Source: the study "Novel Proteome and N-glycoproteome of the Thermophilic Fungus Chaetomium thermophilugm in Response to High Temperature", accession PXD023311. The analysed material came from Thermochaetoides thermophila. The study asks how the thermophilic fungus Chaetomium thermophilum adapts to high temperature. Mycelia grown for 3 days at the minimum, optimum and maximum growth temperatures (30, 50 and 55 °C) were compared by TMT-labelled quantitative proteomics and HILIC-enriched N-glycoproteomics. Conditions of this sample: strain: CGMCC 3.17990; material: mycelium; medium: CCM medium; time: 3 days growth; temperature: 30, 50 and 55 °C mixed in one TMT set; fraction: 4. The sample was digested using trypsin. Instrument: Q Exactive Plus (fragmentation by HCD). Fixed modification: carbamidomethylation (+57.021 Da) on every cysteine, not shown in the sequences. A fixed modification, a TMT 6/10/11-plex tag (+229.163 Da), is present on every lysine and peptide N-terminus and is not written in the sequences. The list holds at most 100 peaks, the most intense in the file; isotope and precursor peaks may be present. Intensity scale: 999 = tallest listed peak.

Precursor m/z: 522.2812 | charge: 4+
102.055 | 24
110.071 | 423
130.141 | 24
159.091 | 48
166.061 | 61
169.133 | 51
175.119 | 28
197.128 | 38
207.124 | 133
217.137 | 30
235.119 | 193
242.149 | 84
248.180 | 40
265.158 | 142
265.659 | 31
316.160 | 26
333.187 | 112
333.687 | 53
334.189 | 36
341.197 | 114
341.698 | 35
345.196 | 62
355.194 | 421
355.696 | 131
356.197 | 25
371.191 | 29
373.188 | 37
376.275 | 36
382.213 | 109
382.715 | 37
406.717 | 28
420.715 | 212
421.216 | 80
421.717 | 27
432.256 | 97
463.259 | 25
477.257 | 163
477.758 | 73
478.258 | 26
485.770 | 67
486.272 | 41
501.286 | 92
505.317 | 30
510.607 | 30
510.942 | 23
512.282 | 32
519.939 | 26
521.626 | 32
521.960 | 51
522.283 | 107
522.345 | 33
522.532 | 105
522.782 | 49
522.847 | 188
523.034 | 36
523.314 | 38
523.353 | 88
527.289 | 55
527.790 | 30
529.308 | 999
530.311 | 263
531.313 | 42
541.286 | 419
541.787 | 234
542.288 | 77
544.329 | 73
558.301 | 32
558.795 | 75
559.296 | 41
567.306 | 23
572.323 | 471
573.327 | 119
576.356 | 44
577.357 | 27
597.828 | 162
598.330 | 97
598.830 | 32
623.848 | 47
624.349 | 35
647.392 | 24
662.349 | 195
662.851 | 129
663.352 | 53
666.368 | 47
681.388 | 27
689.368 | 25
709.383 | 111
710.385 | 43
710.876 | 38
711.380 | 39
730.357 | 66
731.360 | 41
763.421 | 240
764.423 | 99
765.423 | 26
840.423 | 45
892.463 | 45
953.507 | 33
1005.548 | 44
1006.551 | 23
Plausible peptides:
#1 DVGAHMLQLEPHPVTGR: confident
PTMs: only the fixed ones
Monoisotopic mass: 2085.0992 Da
Precursor mass error: -1.7 ppm
Bond coverage: 14 of 16
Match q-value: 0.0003
Protein match: 2-deoxy-D-gluconate 3-dehydrogenase-like protein (CTHT_0011470, G0S0W4)
Residues: 132-148
Organism: Chaetomium thermophilum
Order not fixed by the main ion series: V2-G3, T15-G16
Annotated peaks: 102.06: immonium E, 110.07: immonium H, 130.14: tag reporter, 169.13: PV-28 internal, 175.12: y1, 197.13: PV internal, 207.12: PH-28 internal, 235.12: PH internal, 242.15: LQ internal, 265.16: y5^2, 265.66: y5^2 isotope, 316.16: y3-17, 333.19: y3, 334.19: HPV internal, 345.20: b1, 355.19: b5^2, 355.70: b5^2 isotope, 356.20: b5^2 2nd isotope, 371.19: QLE internal, 373.19: MLQ internal, 382.21: y7^2, 382.72: y7^2 isotope, 420.72: b6^2, 421.22: b6^2 isotope, 421.72: b6^2 2nd isotope, 432.26: y4, 477.26: b7^2, 477.76: b7^2 isotope, 478.26: b7^2 2nd isotope, 486.27: MLQL internal, 501.29: b3, 512.28: y5-17, 519.94: b12^3, 522.28: p^4, 522.53: p^4 isotope, 522.78: p^4 2nd isotope, 523.03: p^4 3rd isotope, 529.31: y5, 530.31: y5 isotope, 531.31: y5 2nd isotope, 541.29: b8^2, 541.79: b8^2 isotope, 542.29: b8^2 2nd isotope, 544.33: a4, 558.30: y10-18^2, 558.80: y10-17^2, 559.30: y10-17^2 isotope, 567.31: y10^2, 572.32: b4, 573.33: b4 isotope, 597.83: b9^2, 598.33: b9^2 isotope, 598.83: b9^2 2nd isotope, 623.85: y11^2, 624.35: y11^2 isotope, 662.35: b10^2, 662.85: b10^2 isotope, 663.35: b10^2 2nd isotope, 666.37: y6, 681.39: a5, 689.37: y12^2, 709.38: b5, 710.39: b5 isotope, 710.88: b11^2, 711.38: b11^2 isotope, 763.42: y7, 764.42: y7 isotope, 765.42: y7 2nd isotope, 840.42: b6, 892.46: y8, 953.51: b7, 1005.55: y9, 1006.55: y9 isotope